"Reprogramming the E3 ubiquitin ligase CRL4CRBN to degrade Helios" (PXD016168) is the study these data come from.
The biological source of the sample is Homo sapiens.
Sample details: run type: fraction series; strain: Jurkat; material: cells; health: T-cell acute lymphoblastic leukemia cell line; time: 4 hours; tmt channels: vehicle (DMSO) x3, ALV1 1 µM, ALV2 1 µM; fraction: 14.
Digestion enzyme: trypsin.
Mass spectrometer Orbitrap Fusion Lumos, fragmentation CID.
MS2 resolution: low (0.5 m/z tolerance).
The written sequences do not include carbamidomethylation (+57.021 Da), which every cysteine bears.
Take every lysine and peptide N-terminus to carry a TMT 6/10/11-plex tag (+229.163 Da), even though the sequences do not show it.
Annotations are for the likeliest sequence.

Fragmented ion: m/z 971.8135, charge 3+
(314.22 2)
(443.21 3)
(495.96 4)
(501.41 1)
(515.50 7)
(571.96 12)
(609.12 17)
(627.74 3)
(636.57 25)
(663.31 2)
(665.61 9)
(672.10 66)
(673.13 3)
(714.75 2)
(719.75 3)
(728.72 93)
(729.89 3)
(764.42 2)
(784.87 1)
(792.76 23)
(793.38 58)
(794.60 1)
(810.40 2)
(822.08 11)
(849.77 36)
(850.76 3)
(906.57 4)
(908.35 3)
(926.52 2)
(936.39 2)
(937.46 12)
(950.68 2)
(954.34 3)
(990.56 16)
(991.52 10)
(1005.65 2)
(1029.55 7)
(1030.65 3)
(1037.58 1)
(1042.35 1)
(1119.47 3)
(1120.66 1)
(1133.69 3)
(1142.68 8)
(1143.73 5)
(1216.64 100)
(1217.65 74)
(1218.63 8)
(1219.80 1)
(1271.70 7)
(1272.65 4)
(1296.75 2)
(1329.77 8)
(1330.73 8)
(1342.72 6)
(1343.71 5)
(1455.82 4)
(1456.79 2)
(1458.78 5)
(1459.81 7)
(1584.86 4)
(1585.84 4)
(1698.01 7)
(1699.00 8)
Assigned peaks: 1216.64 [y(10)]; 728.72 [b(11)++]; 1217.65 [y(10) 13C]; 672.10 [b(10)++]; 793.38 [b(12)++]; 849.77 [b(13)++]; 636.57 [b(9)++]; 609.12 [y(10)++]; 990.56 [y(8)]; 571.96 [b(8)++]; 822.08 [y(14)++]; 991.52 [y(8) 13C]; 665.61 [y(11)++]; 1142.68 [b(8)]; 1699.00 [b(13) 13C]; 1329.77 [y(11)]; 1698.01 [b(13)]; 1029.55 [b(7)]; 1271.70 [b(9)]; 1342.72 [b(10)]; 1143.73 [b(8) 13C]; 1458.78 [y(12)]; 1343.71 [b(10) 13C]; 1584.86 [b(12)]; 1585.84 [b(12) 13C]; 1272.65 [b(9) 13C]; 495.96 [y(8)++]; 1455.82 [b(11)]; 1030.65 [b(7) 13C]; 1119.47 [y(9)]; 1456.79 [b(11) 13C]; 764.42 [y(6)]; 1120.66 [y(9) 13C]
ID: IENEENAIEAIELPEPEAM(ox)ELER [90%]
Modifications: oxidation on M19
Elemental formula: C121[13C]4H202N29[15N]O47S
Intensity explained: 84%
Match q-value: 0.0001
Protein: Small subunit processome component 20 homolog (UTP20, O75691)
Species: Homo sapiens
Precursor neutral mass: 2912.419 Da